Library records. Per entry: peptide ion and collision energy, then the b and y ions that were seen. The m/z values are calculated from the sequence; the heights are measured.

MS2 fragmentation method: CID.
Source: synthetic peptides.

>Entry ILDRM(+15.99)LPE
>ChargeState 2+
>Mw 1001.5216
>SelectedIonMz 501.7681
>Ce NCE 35
mz = 227.175; y = 0.180; assignment = b2
mz = 245.113; y = 0.730; assignment = y2
mz = 342.202; y = 0.070; assignment = b3
mz = 358.197; y = 0.030; assignment = y3
mz = 379.715; y = 0.030; assignment = b6^2
mz = 388.684; y = 0.020; assignment = y6^2
mz = 428.241; y = 0.200; assignment = b7^2
mz = 445.226; y = 0.040; assignment = y7^2
mz = 645.339; y = 0.040; assignment = b5
mz = 661.334; y = 0.070; assignment = y5
mz = 758.423; y = 1.000; assignment = b6
mz = 776.361; y = 0.610; assignment = y6
mz = 889.445; y = 0.040; assignment = y7

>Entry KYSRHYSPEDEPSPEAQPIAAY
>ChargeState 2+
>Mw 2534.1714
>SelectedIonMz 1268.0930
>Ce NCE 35
mz = 534.292; y = 0.260; assignment = y5
mz = 535.299; y = 0.110; assignment = b4
mz = 662.351; y = 0.060; assignment = y6
mz = 672.358; y = 0.070; assignment = b5
mz = 733.388; y = 0.020; assignment = y7
mz = 745.339; y = 0.010; assignment = b12^2
mz = 835.421; y = 0.240; assignment = b6
mz = 837.381; y = 0.020; assignment = b14^2
mz = 862.430; y = 0.010; assignment = y8
mz = 901.903; y = 0.040; assignment = b15^2
mz = 922.453; y = 0.190; assignment = b7
mz = 937.421; y = 0.090; assignment = b16^2
mz = 959.483; y = 0.230; assignment = y9
mz = 1001.451; y = 0.540; assignment = b17^2
mz = 1019.506; y = 0.040; assignment = b8
mz = 1046.515; y = 0.050; assignment = y10
mz = 1049.977; y = 0.080; assignment = b18^2
mz = 1078.998; y = 0.020; assignment = y19^2
mz = 1106.519; y = 0.660; assignment = b19^2
mz = 1122.514; y = 0.060; assignment = y20^2
mz = 1142.037; y = 0.940; assignment = b20^2
mz = 1143.568; y = 0.520; assignment = y11
mz = 1148.548; y = 0.450; assignment = b9
mz = 1177.556; y = 1.000; assignment = b21^2
mz = 1204.046; y = 0.230; assignment = y21^2
mz = 1272.611; y = 0.060; assignment = y12
mz = 1387.638; y = 0.050; assignment = y13
mz = 1392.618; y = 0.890; assignment = b11
mz = 1489.671; y = 0.040; assignment = b12
mz = 1576.703; y = 0.100; assignment = b13
mz = 1613.733; y = 0.320; assignment = y15
mz = 1673.755; y = 0.020; assignment = b14
mz = 1700.765; y = 0.150; assignment = y16
mz = 1802.798; y = 0.230; assignment = b15
mz = 1863.828; y = 0.030; assignment = y17
mz = 1873.835; y = 0.160; assignment = b16

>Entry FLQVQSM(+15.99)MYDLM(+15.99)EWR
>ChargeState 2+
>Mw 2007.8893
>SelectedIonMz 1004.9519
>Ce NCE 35
mz = 361.198; y = 0.230; assignment = y2
mz = 389.218; y = 0.270; assignment = b3
mz = 488.287; y = 0.170; assignment = b4
mz = 490.241; y = 0.260; assignment = y3
mz = 580.249; y = 0.010; assignment = y8^2
mz = 616.345; y = 0.170; assignment = b5
mz = 637.276; y = 0.400; assignment = y4
mz = 697.283; y = 0.030; assignment = y10^2
mz = 703.377; y = 0.070; assignment = b6
mz = 750.360; y = 0.310; assignment = y5
mz = 761.312; y = 0.060; assignment = y11^2
mz = 810.846; y = 0.050; assignment = y12^2
mz = 850.413; y = 0.130; assignment = b7
mz = 865.387; y = 0.960; assignment = y6
mz = 874.876; y = 0.270; assignment = y13^2
mz = 931.418; y = 0.060; assignment = y14^2
mz = 981.453; y = 0.220; assignment = b8
mz = 1028.451; y = 0.470; assignment = y7
mz = 1144.517; y = 0.270; assignment = b9
mz = 1159.491; y = 0.400; assignment = y8
mz = 1259.543; y = 0.190; assignment = b10
mz = 1306.526; y = 0.330; assignment = y9
mz = 1372.628; y = 0.230; assignment = b11
mz = 1393.558; y = 1.000; assignment = y10
mz = 1519.663; y = 0.210; assignment = b12
mz = 1521.617; y = 0.570; assignment = y11
mz = 1620.686; y = 0.340; assignment = y12
mz = 1648.706; y = 0.110; assignment = b13
mz = 1748.744; y = 0.010; assignment = y13
mz = 1834.785; y = 0.130; assignment = b14

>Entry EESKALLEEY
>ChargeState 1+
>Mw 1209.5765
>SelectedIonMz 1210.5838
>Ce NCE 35
mz = 440.166; y = 0.020; assignment = y3
mz = 474.219; y = 0.040; assignment = b4
mz = 545.257; y = 0.100; assignment = b5
mz = 553.250; y = 0.020; assignment = y4
mz = 658.341; y = 0.270; assignment = b6
mz = 666.334; y = 0.050; assignment = y5
mz = 737.372; y = 0.060; assignment = y6
mz = 771.425; y = 0.670; assignment = b7
mz = 865.467; y = 0.150; assignment = y7
mz = 900.467; y = 0.580; assignment = b8
mz = 952.499; y = 0.550; assignment = y8
mz = 1029.510; y = 1.000; assignment = b9
mz = 1081.541; y = 0.050; assignment = y9